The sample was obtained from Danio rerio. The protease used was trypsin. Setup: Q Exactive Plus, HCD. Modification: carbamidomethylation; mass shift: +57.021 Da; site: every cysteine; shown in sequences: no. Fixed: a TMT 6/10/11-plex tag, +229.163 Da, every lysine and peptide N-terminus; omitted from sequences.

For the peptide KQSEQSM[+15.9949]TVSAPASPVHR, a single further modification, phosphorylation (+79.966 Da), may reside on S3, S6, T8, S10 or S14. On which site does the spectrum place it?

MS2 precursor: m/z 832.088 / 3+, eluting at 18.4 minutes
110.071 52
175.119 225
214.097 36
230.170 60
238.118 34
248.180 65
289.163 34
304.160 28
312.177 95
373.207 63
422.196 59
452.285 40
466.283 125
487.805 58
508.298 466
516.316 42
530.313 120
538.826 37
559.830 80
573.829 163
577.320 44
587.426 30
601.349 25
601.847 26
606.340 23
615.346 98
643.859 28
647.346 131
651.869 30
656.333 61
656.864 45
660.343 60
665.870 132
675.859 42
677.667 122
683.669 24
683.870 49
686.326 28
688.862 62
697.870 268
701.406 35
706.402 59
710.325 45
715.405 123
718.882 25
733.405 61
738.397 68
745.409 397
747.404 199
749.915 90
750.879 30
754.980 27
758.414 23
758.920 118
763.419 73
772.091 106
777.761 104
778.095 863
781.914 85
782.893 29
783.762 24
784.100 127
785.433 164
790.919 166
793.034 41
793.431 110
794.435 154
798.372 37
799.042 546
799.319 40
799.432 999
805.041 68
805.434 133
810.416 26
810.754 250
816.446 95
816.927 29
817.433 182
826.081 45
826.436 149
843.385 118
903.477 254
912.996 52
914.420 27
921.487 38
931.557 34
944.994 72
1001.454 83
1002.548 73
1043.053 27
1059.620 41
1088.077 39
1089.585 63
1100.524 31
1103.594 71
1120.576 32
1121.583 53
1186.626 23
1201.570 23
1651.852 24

When tested against b10(2+) at 790.919, b11(2+) at 826.436 and y7 at 843.385, the placement at S14 holds and the placement at S10 does not. Modification at S14 explains b8(2+) at 697.870, b9(2+) at 747.404 and b10(2+) at 790.919; modification at T8 does not. b8(2+) at 697.870, b9(2+) at 747.404 and b10(2+) at 790.919 will fit S14 but will not fit S6. Modified at S14: KQSEQSM[+15.9949]TVSAPAS[+79.9663]PVHR.

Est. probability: 0.99
Assignments:
- 110.071: immonium H
- 175.119: y1
- 230.170: cleaved tag
- 289.163: y5-98(2+)
- 312.177: y2
- 373.207: y7-98(2+)
- 422.196: y7(2+)
- 466.283: b4(2+)
- 508.298: y4
- 530.313: b5(2+)
- 573.829: b6(2+)
- 577.320: y5-98
- 587.426: b1
- 647.346: b7(2+)
- 688.862: b8-18(2+)
- 697.870: b8(2+)
- 738.397: b9-18(2+)
- 745.409: y7-98
- 747.404: b9(2+)
- 781.914: b10-18(2+)
- 790.919: b10(2+)
- 799.432: parent-98(3+)
- 810.754: parent-64(3+)
- 816.446: y8-98
- 817.433: b11-18(2+)
- 826.081: parent-18(3+)
- 826.436: b11(2+)
- 843.385: y7
- 903.477: y9-98
- 914.420: y8
- 931.557: b4
- 944.994: b14-98(2+)
- 1001.454: y9
- 1002.548: y10-98
- 1043.053: b16-98(2+)
- 1059.620: b5
- 1100.524: y10
- 1103.594: y11-98
- 1201.570: y11